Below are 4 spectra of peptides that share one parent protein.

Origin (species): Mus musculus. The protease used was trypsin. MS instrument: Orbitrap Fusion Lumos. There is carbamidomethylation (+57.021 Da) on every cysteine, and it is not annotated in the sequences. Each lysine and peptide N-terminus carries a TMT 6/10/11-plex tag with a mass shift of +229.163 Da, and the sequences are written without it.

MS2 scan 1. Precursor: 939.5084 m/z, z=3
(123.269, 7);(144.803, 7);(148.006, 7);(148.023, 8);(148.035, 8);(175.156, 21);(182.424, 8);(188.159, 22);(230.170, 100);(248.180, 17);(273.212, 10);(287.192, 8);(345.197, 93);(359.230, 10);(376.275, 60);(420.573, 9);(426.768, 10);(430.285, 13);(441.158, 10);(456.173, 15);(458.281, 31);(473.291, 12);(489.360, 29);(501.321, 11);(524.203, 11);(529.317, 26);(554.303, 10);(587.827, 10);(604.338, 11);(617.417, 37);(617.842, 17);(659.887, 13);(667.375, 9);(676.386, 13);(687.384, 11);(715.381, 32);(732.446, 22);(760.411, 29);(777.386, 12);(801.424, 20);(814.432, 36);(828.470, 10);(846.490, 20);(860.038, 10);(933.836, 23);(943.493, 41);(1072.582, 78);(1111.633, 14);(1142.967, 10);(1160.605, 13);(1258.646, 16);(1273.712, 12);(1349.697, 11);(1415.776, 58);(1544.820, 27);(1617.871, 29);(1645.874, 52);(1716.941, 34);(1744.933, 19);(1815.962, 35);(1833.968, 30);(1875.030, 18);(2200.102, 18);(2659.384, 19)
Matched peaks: 376.275: y1, 489.360: y2, 617.417: y3, 732.446: y4, 846.490: y5, 1072.582: y7, 345.197: b1, 458.281: b2, 529.317: b3, 715.381: b5, 828.470: b6, 943.493: b7, 1415.776: b9, 1544.820: b10, 1645.874: b11, 1744.933: b12, 2200.102: b16, 814.432: b11-H2O^2, 430.285: a2, 501.321: a3, 687.384: a5, 1617.871: a11, 1716.941: a12, 933.836: p-NH3^3, 456.173: internal PEND, 473.291: internal DK, 230.170: cleaved tag
Best match: DLAGELDKDETVPENDQIK
ID confidence: 99%

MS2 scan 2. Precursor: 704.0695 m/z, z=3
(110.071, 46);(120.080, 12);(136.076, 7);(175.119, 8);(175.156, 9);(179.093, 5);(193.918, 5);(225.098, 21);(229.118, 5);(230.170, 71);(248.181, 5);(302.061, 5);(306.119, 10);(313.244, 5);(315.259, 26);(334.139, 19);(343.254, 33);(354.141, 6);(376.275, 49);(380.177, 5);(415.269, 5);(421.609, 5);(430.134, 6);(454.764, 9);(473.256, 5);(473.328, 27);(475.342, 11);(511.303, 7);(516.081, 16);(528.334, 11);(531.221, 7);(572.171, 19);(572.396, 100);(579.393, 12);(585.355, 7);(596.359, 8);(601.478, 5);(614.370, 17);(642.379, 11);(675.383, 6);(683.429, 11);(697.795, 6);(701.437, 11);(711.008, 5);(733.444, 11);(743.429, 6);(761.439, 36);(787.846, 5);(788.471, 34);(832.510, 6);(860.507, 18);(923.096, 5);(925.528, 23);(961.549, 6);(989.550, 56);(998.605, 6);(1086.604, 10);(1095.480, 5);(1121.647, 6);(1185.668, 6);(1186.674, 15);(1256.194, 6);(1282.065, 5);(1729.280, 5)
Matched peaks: 376.275: y1, 475.342: y2, 572.396: y3, 701.437: y4, 788.471: y5, 925.528: y6, 1121.647: y8, 675.383: y10^2, 343.254: b1, 614.370: b4, 761.439: b5, 860.507: b6, 989.550: b7, 1086.604: b8, 1185.668: b9, 683.429: y4-H2O, 596.359: b4-H2O, 743.429: b5-H2O, 315.259: a1, 733.444: a5, 832.510: a6, 961.549: a7, 225.098: internal HS, 229.118: internal VE, 354.141: internal HSE, 110.071: imm(H), 120.080: imm(F), 230.170: cleaved tag
Best match: LPSSFVEPVHSEPVK
ID confidence: 99%

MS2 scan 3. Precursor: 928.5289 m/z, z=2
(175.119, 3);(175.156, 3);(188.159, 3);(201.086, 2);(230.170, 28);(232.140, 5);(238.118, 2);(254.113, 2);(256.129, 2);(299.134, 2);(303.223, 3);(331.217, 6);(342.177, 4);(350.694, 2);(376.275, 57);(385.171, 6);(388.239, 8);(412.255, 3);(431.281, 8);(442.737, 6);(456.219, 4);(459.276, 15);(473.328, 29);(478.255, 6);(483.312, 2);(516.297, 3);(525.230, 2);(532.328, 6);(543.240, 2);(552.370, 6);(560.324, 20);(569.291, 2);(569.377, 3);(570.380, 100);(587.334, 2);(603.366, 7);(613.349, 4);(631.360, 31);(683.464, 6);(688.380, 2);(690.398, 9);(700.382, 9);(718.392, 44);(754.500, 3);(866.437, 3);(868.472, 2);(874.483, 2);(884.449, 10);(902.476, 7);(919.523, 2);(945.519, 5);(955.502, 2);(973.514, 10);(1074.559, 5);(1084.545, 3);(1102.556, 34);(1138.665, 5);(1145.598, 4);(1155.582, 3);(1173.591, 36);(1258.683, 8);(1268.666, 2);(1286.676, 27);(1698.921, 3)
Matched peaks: 376.275: y1, 473.328: y2, 570.380: y3, 683.464: y4, 754.500: y5, 1138.665: y9, 613.349: y10^2, 331.217: b1, 388.239: b2, 459.276: b3, 560.324: b4, 631.360: b5, 718.392: b6, 902.476: b8, 973.514: b9, 1102.556: b10, 1173.591: b11, 1286.676: b12, 552.370: y3-H2O, 700.382: b6-H2O, 955.502: b9-H2O, 1084.545: b10-H2O, 1155.582: b11-H2O, 1268.666: b12-H2O, 303.223: a1, 431.281: a3, 532.328: a4, 603.366: a5, 690.398: a6, 874.483: a8, 945.519: a9, 1074.559: a10, 1145.598: a11, 1258.683: a12, 919.523: p-H2O^2, 201.086: internal AE, 238.118: internal ASP-H2O, 256.129: internal ASP, 385.171: internal PSAE, 569.291: internal PSAEAL, 230.170: cleaved tag
Best match: TGATASPSAEALPPK
ID confidence: 99%

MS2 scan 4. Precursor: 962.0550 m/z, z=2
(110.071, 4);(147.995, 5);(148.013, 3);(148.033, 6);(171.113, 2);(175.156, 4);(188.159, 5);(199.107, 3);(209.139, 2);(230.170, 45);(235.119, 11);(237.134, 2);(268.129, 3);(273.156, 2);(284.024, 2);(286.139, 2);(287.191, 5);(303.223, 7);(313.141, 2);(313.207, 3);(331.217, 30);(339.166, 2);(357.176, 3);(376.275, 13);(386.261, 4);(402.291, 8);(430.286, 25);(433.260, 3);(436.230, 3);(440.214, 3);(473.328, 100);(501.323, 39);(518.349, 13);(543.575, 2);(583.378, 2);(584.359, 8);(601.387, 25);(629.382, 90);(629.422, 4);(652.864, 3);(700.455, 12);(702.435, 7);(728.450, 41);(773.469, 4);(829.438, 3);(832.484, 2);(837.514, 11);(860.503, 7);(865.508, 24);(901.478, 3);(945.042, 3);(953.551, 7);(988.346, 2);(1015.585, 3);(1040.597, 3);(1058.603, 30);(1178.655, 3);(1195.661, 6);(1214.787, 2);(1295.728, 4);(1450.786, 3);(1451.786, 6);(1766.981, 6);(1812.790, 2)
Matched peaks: 376.275: y1, 473.328: y2, 601.387: y3, 702.435: y4, 773.469: y5, 860.503: y6, 1058.603: y8, 1195.661: y9, 331.217: b1, 430.286: b2, 501.323: b3, 629.382: b4, 728.450: b5, 865.508: b6, 1450.786: b12, 583.378: y3-H2O, 584.359: y3-NH3, 1040.597: y8-H2O, 652.864: b11-H2O^2, 303.223: a1, 402.291: a2, 700.455: a5, 837.514: a6, 953.551: p-NH3^2, 171.113: internal VA, 199.107: internal PT, 209.139: internal VH-CO, 235.119: internal HP, 237.134: internal VH, 268.129: internal PTS-H2O, 286.139: internal PTS, 357.176: internal PTSA, 436.230: internal AQVH, 110.071: imm(H), 230.170: cleaved tag
Best match: TVAQVHPTSATQPK
ID confidence: 99%

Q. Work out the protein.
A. A-kinase anchor protein 1, mitochondrial (Akap1, O08715).

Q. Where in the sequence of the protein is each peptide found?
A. LPSSFVEPVHSEPVK (256-270), DLAGELDKDETVPENDQIK (289-307), TVAQVHPTSATQPK (333-346), TGATASPSAEALPPK (373-387).

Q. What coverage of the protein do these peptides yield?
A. They cover 7% of the protein, 63 of its 857 residues.